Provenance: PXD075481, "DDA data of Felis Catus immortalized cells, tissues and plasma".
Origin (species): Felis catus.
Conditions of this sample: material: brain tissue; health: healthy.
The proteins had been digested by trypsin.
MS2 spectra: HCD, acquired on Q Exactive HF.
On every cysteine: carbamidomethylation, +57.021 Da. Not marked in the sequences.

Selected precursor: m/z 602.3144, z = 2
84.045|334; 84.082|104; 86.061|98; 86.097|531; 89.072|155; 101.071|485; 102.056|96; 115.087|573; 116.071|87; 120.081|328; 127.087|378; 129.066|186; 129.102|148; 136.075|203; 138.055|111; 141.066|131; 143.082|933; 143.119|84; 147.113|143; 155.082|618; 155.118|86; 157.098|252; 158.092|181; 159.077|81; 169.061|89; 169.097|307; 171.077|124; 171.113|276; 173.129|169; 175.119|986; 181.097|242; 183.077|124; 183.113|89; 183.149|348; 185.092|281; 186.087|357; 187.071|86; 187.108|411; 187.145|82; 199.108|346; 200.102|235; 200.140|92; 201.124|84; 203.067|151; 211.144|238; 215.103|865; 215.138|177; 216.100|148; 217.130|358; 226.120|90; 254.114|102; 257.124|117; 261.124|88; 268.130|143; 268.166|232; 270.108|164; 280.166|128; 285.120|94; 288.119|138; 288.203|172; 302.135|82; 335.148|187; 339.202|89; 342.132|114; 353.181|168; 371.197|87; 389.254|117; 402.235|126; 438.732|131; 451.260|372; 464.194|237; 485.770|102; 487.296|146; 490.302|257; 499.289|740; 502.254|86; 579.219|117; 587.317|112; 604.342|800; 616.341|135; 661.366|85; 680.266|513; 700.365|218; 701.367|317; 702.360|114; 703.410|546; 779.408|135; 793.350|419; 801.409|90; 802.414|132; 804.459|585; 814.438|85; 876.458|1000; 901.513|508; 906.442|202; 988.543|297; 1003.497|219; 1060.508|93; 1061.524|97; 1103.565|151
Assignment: AAGQPYEQLAR [99%]
PTMs: none
Formula: C52H82N16O17
Precursor error: +8.2 ppm
Measured neutral mass: 1202.614 Da
Residues the ladder does not order: Q8-A10
Matched peaks: 84.05 (E-18 immonium), 86.10 (L/I immonium), 101.07 (Q immonium), 102.06 (E immonium), 115.09 (a2), 136.08 (Y immonium), 143.08 (b2), 158.09 (y1-17), 175.12 (y1), 200.10 (b3), 257.12 (AGQ internal), 438.73 (y7^2), 487.30 (y4), 616.34 (y5), 779.41 (y6), 876.46 (y7)
Probable second peptide in the scan: VDSPTVNTTLR [z=2] - 215.10 (b2), 288.20 (y2), 302.14 (b3), 490.30 (y4), 604.34 (y5), 703.41 (y6), 804.46 (y7), 901.51 (y8), 988.54 (y9), 1103.57 (y10)